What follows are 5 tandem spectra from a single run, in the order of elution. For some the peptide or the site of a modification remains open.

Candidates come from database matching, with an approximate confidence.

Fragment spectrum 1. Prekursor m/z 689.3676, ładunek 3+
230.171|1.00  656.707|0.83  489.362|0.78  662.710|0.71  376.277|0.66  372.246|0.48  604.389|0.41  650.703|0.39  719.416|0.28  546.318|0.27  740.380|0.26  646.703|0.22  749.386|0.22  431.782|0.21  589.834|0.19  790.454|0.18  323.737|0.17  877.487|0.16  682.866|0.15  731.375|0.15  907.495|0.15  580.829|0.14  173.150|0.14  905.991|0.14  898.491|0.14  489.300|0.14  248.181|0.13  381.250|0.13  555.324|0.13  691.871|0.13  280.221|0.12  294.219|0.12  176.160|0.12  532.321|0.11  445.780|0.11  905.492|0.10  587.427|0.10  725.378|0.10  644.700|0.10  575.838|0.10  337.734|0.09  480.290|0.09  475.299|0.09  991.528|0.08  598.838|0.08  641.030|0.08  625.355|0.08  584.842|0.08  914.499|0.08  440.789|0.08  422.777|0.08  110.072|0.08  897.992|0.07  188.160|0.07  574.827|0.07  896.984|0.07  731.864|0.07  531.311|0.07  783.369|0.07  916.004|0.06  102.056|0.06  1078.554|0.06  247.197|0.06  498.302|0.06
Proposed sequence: (+229.16)-K(+229.16)SS(+79.97)FSNSADDIK(+229.16) (high, 95%)
Mods: a TMT 6/10/11-plex tag on the N-terminus, a TMT 6/10/11-plex tag on K1, phosphorylation on S3 and a TMT 6/10/11-plex tag on K12
Theoretical neutral mass: 2065.0701 Da
Precursor error: +5.2 ppm
Share of listed intensity explained: 54%
Measured neutral mass: 2065.081 Da
Peak labels:
230.171|1.00 [cleaved tag]  656.707|0.83 [parent-H3PO4+++]  489.362|0.78 [y2]  662.710|0.71 [unassigned]  376.277|0.66 [y1]  372.246|0.48 [b3-H3PO4++]  604.389|0.41 [y3]  650.703|0.39 [unassigned]  719.416|0.28 [y4]  546.318|0.27 [b6-H3PO4++]  740.380|0.26 [b10-H3PO4++]  646.703|0.22 [unassigned]  749.386|0.22 [unassigned]  431.782|0.21 [unassigned]  589.834|0.19 [b7-H3PO4++]  790.454|0.18 [y5]  323.737|0.17 [unassigned]  877.487|0.16 [y6]  682.866|0.15 [b9-H3PO4++]  731.375|0.15 [unassigned]  907.495|0.15 [unassigned]  580.829|0.14 [unassigned]  173.150|0.14 [unassigned]  905.991|0.14 [unassigned]  898.491|0.14 [unassigned]  489.300|0.14 [b5-H3PO4++]  248.181|0.13 [unassigned]  381.250|0.13 [unassigned]  555.324|0.13 [unassigned]  691.871|0.13 [unassigned]  280.221|0.12 [unassigned]  294.219|0.12 [b1++]  176.160|0.12 [unassigned]  532.321|0.11 [unassigned]  445.780|0.11 [b4-H3PO4++]  905.492|0.10 [unassigned]  587.427|0.10 [b1]  725.378|0.10 [unassigned]  644.700|0.10 [unassigned]  575.838|0.10 [unassigned]  337.734|0.09 [b2++]  480.290|0.09 [unassigned]  475.299|0.09 [unassigned]  991.528|0.08 [y7]  598.838|0.08 [unassigned]  641.030|0.08 [unassigned]  625.355|0.08 [b8-H3PO4++]  584.842|0.08 [unassigned]  914.499|0.08 [unassigned]  440.789|0.08 [unassigned]  422.777|0.08 [unassigned]  110.072|0.08 [unassigned]  897.992|0.07 [unassigned]  188.160|0.07 [unassigned]  574.827|0.07 [unassigned]  896.984|0.07 [unassigned]  731.864|0.07 [unassigned]  531.311|0.07 [unassigned]  783.369|0.07 [unassigned]  916.004|0.06 [unassigned]  102.056|0.06 [unassigned]  1078.554|0.06 [y8]  247.197|0.06 [unassigned]  498.302|0.06 [unassigned]

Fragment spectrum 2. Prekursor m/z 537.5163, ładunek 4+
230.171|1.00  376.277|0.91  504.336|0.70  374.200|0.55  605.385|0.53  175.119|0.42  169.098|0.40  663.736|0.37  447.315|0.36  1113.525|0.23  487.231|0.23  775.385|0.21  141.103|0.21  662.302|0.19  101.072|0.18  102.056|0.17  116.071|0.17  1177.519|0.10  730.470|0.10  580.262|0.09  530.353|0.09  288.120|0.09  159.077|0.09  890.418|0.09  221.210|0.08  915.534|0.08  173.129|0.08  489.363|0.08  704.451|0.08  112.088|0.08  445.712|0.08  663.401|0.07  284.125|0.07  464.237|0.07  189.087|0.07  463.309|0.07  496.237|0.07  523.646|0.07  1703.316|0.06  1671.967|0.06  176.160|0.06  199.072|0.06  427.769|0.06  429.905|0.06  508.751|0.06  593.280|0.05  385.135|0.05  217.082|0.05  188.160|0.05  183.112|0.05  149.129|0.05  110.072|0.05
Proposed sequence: (+229.16)-M(+15.99)SES(+79.97)LDTADPAVTGAK(+229.16) (very high, 98%)
Mods: a TMT 6/10/11-plex tag on the N-terminus, oxidation on M1, phosphorylation on S4 and a TMT 6/10/11-plex tag on K16
Theoretical neutral mass: 2146.0271 Da
Precursor error: +4.2 ppm
Share of listed intensity explained: 50%
Measured neutral mass: 2146.036 Da
Peak labels:
230.171|1.00 [cleaved tag]  376.277|0.91 [y1]  504.336|0.70 [y3]  374.200|0.55 [unassigned]  605.385|0.53 [y4]  175.119|0.42 [unassigned]  169.098|0.40 [unassigned]  663.736|0.37 [unassigned]  447.315|0.36 [y2]  1113.525|0.23 [unassigned]  487.231|0.23 [unassigned]  775.385|0.21 [b5-H3PO4]  141.103|0.21 [unassigned]  662.302|0.19 [b4-H3PO4]  101.072|0.18 [unassigned]  102.056|0.17 [imm E]  116.071|0.17 [unassigned]  1177.519|0.10 [b9-H3PO4]  730.470|0.10 [unassigned]  580.262|0.09 [unassigned]  530.353|0.09 [unassigned]  288.120|0.09 [int(DTA)]  159.077|0.09 [unassigned]  890.418|0.09 [b6-H3PO4]  221.210|0.08 [unassigned]  915.534|0.08 [unassigned]  173.129|0.08 [unassigned]  489.363|0.08 [unassigned]  704.451|0.08 [y5]  112.088|0.08 [unassigned]  445.712|0.08 [unassigned]  663.401|0.07 [unassigned]  284.125|0.07 [int(ADP)]  464.237|0.07 [b2]  189.087|0.07 [unassigned]  463.309|0.07 [unassigned]  496.237|0.07 [unassigned]  523.646|0.07 [unassigned]  1703.316|0.06 [unassigned]  1671.967|0.06 [unassigned]  176.160|0.06 [unassigned]  199.072|0.06 [unassigned]  427.769|0.06 [y7-H2O++]  429.905|0.06 [unassigned]  508.751|0.06 [unassigned]  593.280|0.05 [b3]  385.135|0.05 [unassigned]  217.082|0.05 [unassigned]  188.160|0.05 [unassigned]  183.112|0.05 [unassigned]  149.129|0.05 [unassigned]  110.072|0.05 [unassigned]

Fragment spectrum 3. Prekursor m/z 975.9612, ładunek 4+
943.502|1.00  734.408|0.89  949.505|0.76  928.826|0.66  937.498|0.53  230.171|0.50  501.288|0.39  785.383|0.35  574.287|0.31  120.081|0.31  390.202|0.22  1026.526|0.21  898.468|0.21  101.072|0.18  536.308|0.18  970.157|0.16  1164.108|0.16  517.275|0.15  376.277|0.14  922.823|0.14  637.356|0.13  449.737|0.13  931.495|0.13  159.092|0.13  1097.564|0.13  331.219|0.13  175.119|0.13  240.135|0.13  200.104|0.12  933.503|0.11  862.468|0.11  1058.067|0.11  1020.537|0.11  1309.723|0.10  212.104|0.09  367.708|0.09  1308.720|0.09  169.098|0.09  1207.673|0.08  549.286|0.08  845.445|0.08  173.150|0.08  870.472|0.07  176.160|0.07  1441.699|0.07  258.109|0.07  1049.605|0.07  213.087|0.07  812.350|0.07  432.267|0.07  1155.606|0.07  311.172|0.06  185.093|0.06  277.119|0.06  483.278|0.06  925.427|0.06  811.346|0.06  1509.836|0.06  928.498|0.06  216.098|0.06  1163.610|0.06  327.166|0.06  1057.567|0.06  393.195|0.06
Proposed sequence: (+229.16)-C(+57.02)PSPNLQAQESPAAATTTTS(+79.97)PTSSWSAQPTC(+57.02)K(+229.16) (low, 40%); alternatively (+229.16)-C(+57.02)PSPNLQAQESPAAATTTTSPTS(+79.97)SWSAQPTC(+57.02)K(+229.16) (very low, 5%); alternatively (+229.16)-C(+57.02)PSPNLQAQESPAAATTTTSPTSS(+79.97)WSAQPTC(+57.02)K(+229.16) (very low, 5%); alternatively (+229.16)-C(+57.02)PSPNLQAQESPAAAT(+79.97)TTTSPTSSWSAQPTC(+57.02)K(+229.16) (very low, 5%)
The doubt is over which residue is modified.
Measured neutral mass: 3899.816 Da
Peak labels for the first candidate:
943.502|1.00 [unassigned]  734.408|0.89 [y4]  949.505|0.76 [unassigned]  928.826|0.66 [unassigned]  937.498|0.53 [unassigned]  230.171|0.50 [cleaved tag]  501.288|0.39 [unassigned]  785.383|0.35 [b5]  574.287|0.31 [b3]  120.081|0.31 [unassigned]  390.202|0.22 [b1]  1026.526|0.21 [b7]  898.468|0.21 [b6]  101.072|0.18 [imm Q]  536.308|0.18 [y2]  970.157|0.16 [unassigned]  1164.108|0.16 [unassigned]  517.275|0.15 [unassigned]  376.277|0.14 [y1]  922.823|0.14 [unassigned]  637.356|0.13 [y3]  449.737|0.13 [unassigned]  931.495|0.13 [unassigned]  159.092|0.13 [imm W]  1097.564|0.13 [b8]  331.219|0.13 [unassigned]  175.119|0.13 [unassigned]  240.135|0.13 [int(PAA)]  200.104|0.12 [unassigned]  933.503|0.11 [y6]  862.468|0.11 [y5]  1058.067|0.11 [unassigned]  1020.537|0.11 [y7]  1309.723|0.10 [unassigned]  212.104|0.09 [unassigned]  367.708|0.09 [y4++]  1308.720|0.09 [unassigned]  169.098|0.09 [unassigned]  1207.673|0.08 [unassigned]  549.286|0.08 [unassigned]  845.445|0.08 [y5-NH3]  173.150|0.08 [unassigned]  870.472|0.07 [a6]  176.160|0.07 [unassigned]  1441.699|0.07 [b11]  258.109|0.07 [unassigned]  1049.605|0.07 [unassigned]  213.087|0.07 [unassigned]  812.350|0.07 [unassigned]  432.267|0.07 [unassigned]  1155.606|0.07 [unassigned]  311.172|0.06 [int(PAAA)]  185.093|0.06 [unassigned]  277.119|0.06 [unassigned]  483.278|0.06 [unassigned]  925.427|0.06 [unassigned]  811.346|0.06 [unassigned]  1509.836|0.06 [unassigned]  928.498|0.06 [unassigned]  216.098|0.06 [unassigned]  1163.610|0.06 [unassigned]  327.166|0.06 [int(QPT)]  1057.567|0.06 [unassigned]  393.195|0.06 [unassigned]

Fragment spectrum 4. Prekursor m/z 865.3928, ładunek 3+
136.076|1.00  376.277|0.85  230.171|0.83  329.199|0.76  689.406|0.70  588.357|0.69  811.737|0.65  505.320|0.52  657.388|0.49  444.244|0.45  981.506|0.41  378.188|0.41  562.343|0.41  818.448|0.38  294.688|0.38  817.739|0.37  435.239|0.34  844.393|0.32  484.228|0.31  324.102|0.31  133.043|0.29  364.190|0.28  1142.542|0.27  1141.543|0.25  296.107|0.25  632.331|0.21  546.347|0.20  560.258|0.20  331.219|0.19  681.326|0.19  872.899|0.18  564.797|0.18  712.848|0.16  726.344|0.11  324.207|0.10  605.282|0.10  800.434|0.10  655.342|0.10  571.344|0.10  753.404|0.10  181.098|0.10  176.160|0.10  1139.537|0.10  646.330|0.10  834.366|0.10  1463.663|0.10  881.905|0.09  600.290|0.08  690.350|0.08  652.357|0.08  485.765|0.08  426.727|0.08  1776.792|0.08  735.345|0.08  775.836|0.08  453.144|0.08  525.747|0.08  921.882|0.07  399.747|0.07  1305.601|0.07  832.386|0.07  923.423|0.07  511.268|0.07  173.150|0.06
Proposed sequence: (+229.16)-TTRS(+79.97)PDTSAYC(+57.02)YETM(+15.99)EK(+229.16) (very high, 99%)
Mods: a TMT 6/10/11-plex tag on the N-terminus, phosphorylation on S4, carbamidomethylation on C11, oxidation on M15 and a TMT 6/10/11-plex tag on K17
Theoretical neutral mass: 2593.1483 Da
Precursor error: +3.2 ppm
Share of listed intensity explained: 65%
Measured neutral mass: 2593.157 Da
Peak labels:
136.076|1.00 [imm Y]  376.277|0.85 [y1]  230.171|0.83 [cleaved tag]  329.199|0.76 [b4-H3PO4++]  689.406|0.70 [y4-CH4SO]  588.357|0.69 [y3-CH4SO]  811.737|0.65 [unassigned]  505.320|0.52 [y2]  657.388|0.49 [b4-H3PO4]  444.244|0.45 [unassigned]  981.506|0.41 [y6-CH4SO]  378.188|0.41 [b4++]  562.343|0.41 [unassigned]  818.448|0.38 [y5-CH4SO]  294.688|0.38 [b3++]  817.739|0.37 [unassigned]  435.239|0.34 [b6-H3PO4++]  844.393|0.32 [unassigned]  484.228|0.31 [b6++]  324.102|0.31 [int(YC(+57.02))]  133.043|0.29 [imm C(cam)]  364.190|0.28 [unassigned]  1142.542|0.27 [y7-CH4SO iso1]  1141.543|0.25 [y7-CH4SO]  296.107|0.25 [int(YC(+57.02)-CO)]  632.331|0.21 [unassigned]  546.347|0.20 [unassigned]  560.258|0.20 [unassigned]  331.219|0.19 [b1]  681.326|0.19 [unassigned]  872.899|0.18 [unassigned]  564.797|0.18 [b9-H3PO4++]  712.848|0.16 [unassigned]  726.344|0.11 [b11-H3PO4++]  324.207|0.10 [unassigned]  605.282|0.10 [unassigned]  800.434|0.10 [unassigned]  655.342|0.10 [unassigned]  571.344|0.10 [b3-NH3]  753.404|0.10 [y4]  181.098|0.10 [unassigned]  176.160|0.10 [unassigned]  1139.537|0.10 [unassigned]  646.330|0.10 [b10-H3PO4++]  834.366|0.10 [unassigned]  1463.663|0.10 [unassigned]  881.905|0.09 [unassigned]  600.290|0.08 [unassigned]  690.350|0.08 [unassigned]  652.357|0.08 [y3]  485.765|0.08 [b7-H3PO4++]  426.727|0.08 [unassigned]  1776.792|0.08 [unassigned]  735.345|0.08 [unassigned]  775.836|0.08 [unassigned]  453.144|0.08 [int(C(+57.02)YE)]  525.747|0.08 [b7-H2O++]  921.882|0.07 [unassigned]  399.747|0.07 [unassigned]  1305.601|0.07 [unassigned]  832.386|0.07 [unassigned]  923.423|0.07 [unassigned]  511.268|0.07 [unassigned]  173.150|0.06 [unassigned]

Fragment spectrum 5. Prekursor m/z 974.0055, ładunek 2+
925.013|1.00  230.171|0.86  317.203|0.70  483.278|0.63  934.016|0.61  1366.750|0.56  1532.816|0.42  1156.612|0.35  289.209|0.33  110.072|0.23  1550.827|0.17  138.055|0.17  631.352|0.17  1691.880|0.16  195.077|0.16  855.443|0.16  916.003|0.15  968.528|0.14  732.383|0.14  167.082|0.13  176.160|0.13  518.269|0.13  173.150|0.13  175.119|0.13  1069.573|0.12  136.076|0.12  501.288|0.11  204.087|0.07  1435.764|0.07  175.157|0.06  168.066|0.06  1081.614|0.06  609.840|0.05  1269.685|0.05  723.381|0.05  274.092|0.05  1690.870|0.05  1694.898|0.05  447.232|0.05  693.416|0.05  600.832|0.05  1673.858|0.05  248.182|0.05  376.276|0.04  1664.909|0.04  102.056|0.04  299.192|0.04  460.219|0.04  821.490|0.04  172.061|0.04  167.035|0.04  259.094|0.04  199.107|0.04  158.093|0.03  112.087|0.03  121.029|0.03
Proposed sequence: (+229.16)-SPS(+79.97)PISTLSHLAGSAGR (high, 95%)
Mods: a TMT 6/10/11-plex tag on the N-terminus and phosphorylation on S3
Theoretical neutral mass: 1945.9825 Da
Precursor error: +7.1 ppm
Share of listed intensity explained: 67%
Measured neutral mass: 1945.996 Da
Peak labels:
925.013|1.00 [parent-H3PO4++]  230.171|0.86 [cleaved tag]  317.203|0.70 [b1]  483.278|0.63 [b3-H3PO4]  934.016|0.61 [unassigned]  1366.750|0.56 [y14]  1532.816|0.42 [y16-H3PO4]  1156.612|0.35 [y12]  289.209|0.33 [a1]  110.072|0.23 [imm H]  1550.827|0.17 [unassigned]  138.055|0.17 [unassigned]  631.352|0.17 [y7]  1691.880|0.16 [unassigned]  195.077|0.16 [unassigned]  855.443|0.16 [y9]  916.003|0.15 [unassigned]  968.528|0.14 [y10]  732.383|0.14 [unassigned]  167.082|0.13 [unassigned]  176.160|0.13 [unassigned]  518.269|0.13 [y6]  173.150|0.13 [unassigned]  175.119|0.13 [y1]  1069.573|0.12 [y11]  136.076|0.12 [unassigned]  501.288|0.11 [unassigned]  204.087|0.07 [unassigned]  1435.764|0.07 [y15-H3PO4]  175.157|0.06 [unassigned]  168.066|0.06 [unassigned]  1081.614|0.06 [b9-H3PO4]  609.840|0.05 [b10-H3PO4++]  1269.685|0.05 [y13]  723.381|0.05 [unassigned]  274.092|0.05 [unassigned]  1690.870|0.05 [unassigned]  1694.898|0.05 [unassigned]  447.232|0.05 [y5]  693.416|0.05 [b5-H3PO4]  600.832|0.05 [unassigned]  1673.858|0.05 [unassigned]  248.182|0.05 [unassigned]  376.276|0.04 [unassigned]  1664.909|0.04 [unassigned]  102.056|0.04 [unassigned]  299.192|0.04 [unassigned]  460.219|0.04 [unassigned]  821.490|0.04 [unassigned]  172.061|0.04 [unassigned]  167.035|0.04 [unassigned]  259.094|0.04 [unassigned]  199.107|0.04 [unassigned]  158.093|0.03 [y1-NH3]  112.087|0.03 [imm R-NH3]  121.029|0.03 [unassigned]

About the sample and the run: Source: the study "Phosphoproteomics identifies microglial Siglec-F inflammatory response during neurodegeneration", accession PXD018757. Source organism: Mus musculus. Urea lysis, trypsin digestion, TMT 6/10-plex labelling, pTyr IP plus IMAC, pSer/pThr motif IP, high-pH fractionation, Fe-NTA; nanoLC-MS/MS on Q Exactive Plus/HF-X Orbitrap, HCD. Experimental condition: method: TMT labelled, phosphopeptide enrichment, LC-MS/MS. Protein digestion was performed with trypsin. Fragmentation method: HCD.